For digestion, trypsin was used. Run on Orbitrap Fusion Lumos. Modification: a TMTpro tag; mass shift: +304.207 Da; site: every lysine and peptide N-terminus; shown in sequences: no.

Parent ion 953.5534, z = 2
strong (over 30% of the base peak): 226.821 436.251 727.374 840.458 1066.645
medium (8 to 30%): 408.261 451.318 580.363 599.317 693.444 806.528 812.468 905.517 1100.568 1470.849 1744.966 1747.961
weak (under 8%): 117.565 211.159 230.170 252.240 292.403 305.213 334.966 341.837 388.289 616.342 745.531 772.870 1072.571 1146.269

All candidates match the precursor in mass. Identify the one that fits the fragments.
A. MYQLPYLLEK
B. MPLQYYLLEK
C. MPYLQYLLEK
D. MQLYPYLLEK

Choice A, MYQLPYLLEK.

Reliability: confident
Identified fragments: 727.374 b3; 1066.645 y6; 840.458 b4; 436.251 b1; 451.318 y1; 599.317 b2; 580.363 y2; 693.444 y3; 806.528 y4; 408.261 a1; 1470.849 y9; 1100.568 b6; 812.468 a4; 1072.571 a6; 305.213 tag ion